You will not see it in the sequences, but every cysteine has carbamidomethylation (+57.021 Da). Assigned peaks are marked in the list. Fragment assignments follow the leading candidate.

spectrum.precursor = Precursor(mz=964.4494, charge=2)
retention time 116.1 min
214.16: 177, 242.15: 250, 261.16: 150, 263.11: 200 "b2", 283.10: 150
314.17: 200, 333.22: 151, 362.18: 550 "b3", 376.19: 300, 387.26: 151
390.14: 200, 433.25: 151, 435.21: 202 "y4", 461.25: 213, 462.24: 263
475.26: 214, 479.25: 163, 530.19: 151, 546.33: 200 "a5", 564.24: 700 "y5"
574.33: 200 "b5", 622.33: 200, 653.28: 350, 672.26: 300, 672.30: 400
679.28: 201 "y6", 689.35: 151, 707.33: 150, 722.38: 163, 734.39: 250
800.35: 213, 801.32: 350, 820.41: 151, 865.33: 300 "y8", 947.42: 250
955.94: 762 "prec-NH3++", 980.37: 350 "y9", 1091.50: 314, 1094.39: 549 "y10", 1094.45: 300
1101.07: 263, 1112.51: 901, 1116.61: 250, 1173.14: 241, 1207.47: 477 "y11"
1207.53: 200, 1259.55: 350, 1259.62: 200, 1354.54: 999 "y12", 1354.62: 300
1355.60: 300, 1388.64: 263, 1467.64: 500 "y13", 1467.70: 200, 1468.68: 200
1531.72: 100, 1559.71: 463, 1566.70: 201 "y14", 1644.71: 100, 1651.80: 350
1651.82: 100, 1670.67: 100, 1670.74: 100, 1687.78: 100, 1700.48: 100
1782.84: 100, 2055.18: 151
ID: FDVVIFINDDADEGCAK
Match probability: 0.90
Modified residues: only the fixed ones | Molecular formula: C84H126N20O30S | Theoretical neutral mass: 1926.8669 Da | Precursor mass error: +9.0 ppm | Bond coverage: 11 of 16 | Observed mass: 1926.884 Da

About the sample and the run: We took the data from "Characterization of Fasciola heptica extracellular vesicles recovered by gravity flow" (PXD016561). Species of origin: Fasciola hepatica. The study characterises the protein cargo of extracellular vesicles released in vitro by adult Fasciola hepatica and isolated by a gravity flow dialysis method, comparing it with vesicles from differential centrifugation, and tests their immunomodulatory effects on murine dendritic cells. The deposited data are a shotgun proteomics identification of the gravity-flow vesicles. Sample conditions: material: extracellular vesicles from excretory-secretory products; time: adult stage, 5 h culture; extract: gravity flow dialysis isolation. The peptides come from proteins digested with trypsin.